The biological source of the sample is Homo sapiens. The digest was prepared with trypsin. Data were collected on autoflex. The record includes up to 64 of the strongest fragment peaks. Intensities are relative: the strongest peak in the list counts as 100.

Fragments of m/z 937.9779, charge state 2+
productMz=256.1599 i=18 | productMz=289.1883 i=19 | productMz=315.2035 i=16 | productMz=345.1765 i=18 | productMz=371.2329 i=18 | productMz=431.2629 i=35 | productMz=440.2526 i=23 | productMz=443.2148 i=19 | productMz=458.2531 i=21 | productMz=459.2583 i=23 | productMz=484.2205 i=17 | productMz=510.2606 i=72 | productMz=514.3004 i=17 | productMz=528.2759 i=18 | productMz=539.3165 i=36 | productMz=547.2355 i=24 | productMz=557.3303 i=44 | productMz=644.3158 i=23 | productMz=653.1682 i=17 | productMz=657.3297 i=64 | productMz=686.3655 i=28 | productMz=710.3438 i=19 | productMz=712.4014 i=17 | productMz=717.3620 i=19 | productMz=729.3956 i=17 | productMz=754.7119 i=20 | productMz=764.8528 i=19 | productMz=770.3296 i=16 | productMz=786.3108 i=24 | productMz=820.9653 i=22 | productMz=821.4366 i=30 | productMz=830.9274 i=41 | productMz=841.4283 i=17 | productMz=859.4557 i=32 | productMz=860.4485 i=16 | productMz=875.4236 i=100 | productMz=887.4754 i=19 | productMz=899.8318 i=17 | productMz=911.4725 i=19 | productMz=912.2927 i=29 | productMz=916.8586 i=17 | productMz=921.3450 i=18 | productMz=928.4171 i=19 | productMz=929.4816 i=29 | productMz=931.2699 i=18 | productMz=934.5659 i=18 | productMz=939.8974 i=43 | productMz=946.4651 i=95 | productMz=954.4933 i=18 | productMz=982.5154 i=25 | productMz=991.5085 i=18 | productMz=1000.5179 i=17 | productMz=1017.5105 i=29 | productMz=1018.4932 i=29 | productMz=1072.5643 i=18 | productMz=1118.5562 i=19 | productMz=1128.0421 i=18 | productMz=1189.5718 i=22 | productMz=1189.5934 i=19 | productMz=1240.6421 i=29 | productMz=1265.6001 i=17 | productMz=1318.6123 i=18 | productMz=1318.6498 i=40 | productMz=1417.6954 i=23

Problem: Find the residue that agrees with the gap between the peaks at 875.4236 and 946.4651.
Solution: Difference 71.0415, in line with alanine (A) (residue mass 71.0371).

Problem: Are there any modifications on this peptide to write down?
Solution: Reportable modification: yes; deamidation on N15.

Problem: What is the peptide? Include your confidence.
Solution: {"TLSGVVEATAAAFFN(deam)TFK": "90%"}

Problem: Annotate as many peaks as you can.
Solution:
mz,ion
510.2606,y4
657.3297,y5
875.4236,y7
946.4651,y8
1017.5105,y9
1118.5562,y10
1189.5934,y11
1318.6498,y12
1417.6954,y13
830.9274,y16^2
458.2531,b5
557.3303,b6
686.3655,b7
929.4816,b10
1000.5179,b11
440.2526,b5-H2O
539.3165,b6-H2O
911.4725,b10-H2O
982.5154,b11-H2O

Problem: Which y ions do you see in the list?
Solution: y4, y5, y7, y8, y9, y10, y11, y12, y13 and y16.

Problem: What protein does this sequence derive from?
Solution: Mucin-5AC (MUC5AC, P98088), residues 584 to 601.

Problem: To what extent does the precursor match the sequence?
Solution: m/z (calc) = 937.9804; error = -2.6 ppm.